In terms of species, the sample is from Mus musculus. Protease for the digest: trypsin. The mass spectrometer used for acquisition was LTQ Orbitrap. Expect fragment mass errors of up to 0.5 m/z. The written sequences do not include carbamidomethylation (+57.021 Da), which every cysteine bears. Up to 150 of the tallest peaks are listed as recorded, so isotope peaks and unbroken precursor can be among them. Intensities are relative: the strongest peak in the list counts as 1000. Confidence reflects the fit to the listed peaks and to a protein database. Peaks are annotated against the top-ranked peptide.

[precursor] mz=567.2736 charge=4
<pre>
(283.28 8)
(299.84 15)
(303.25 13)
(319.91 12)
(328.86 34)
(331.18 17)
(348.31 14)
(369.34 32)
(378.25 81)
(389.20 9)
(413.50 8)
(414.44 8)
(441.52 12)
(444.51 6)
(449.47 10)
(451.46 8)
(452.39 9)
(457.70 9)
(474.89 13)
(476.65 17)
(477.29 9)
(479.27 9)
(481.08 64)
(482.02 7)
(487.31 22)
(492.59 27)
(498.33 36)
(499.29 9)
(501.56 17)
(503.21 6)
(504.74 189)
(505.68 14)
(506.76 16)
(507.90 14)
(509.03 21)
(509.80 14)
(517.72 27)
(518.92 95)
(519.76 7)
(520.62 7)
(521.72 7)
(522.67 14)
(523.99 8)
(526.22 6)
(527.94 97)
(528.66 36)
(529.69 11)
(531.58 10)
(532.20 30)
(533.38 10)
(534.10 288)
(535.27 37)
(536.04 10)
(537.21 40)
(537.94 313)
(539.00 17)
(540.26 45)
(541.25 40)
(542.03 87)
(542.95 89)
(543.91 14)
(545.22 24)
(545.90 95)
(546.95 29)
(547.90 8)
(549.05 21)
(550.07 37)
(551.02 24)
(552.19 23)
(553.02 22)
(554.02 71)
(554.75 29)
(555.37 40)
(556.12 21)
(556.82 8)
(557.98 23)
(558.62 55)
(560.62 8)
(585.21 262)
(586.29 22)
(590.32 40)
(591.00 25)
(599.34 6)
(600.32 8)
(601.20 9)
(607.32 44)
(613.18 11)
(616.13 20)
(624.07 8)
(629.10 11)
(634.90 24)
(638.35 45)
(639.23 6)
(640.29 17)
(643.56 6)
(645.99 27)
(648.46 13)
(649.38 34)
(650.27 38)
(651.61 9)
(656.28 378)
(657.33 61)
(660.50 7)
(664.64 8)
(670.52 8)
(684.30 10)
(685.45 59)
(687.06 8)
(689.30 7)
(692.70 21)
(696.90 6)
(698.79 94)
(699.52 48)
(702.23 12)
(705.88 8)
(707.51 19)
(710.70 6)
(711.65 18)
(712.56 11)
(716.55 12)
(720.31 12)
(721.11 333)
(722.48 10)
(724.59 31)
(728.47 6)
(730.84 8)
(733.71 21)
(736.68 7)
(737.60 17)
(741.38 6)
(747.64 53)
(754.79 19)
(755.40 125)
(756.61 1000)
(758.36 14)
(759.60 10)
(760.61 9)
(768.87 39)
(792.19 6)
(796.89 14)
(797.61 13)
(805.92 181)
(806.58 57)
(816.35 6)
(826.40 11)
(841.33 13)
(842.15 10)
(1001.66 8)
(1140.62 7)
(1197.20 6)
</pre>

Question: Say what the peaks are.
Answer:
* 498.33 = y4
* 585.21 = y5 +S
* 656.28 = y6 +A
* 755.40 = y7 +V
* 378.25 = y7++
* 591.00 = y12++
* 768.87 = y15++ +AER
* 698.79 = y21+++
* 685.45 = b14++
* 721.11 = b15++ +A
* 756.61 = b16++ +A
* 504.74 = b16+++
* 487.31 = y5-H3PO4
* 638.35 = y6-H2O
* 537.94 = b17+++ or y17-H3PO4+++
* 542.03 = y12-H3PO4++ or y11++
* 805.92 = b17++ or y17-H3PO4++
* 499.29 = y4 isotope
* 586.29 = y5 isotope
* 639.23 = y6-H2O isotope

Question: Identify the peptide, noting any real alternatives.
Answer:
1. TAAKGEATAERPGEAAVASS[+79.9663]PSK (prob. 85%)
2. TAAKGEATAERPGEAAVASSPS[+79.9663]K (prob. 10%)
3. TAAKGEATAERPGEAAVAS[+79.9663]SPSK (prob. 5%)

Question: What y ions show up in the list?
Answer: y4, y5, y6, y7, y12, y15 and y21.

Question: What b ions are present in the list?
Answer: b14, b15 and b16.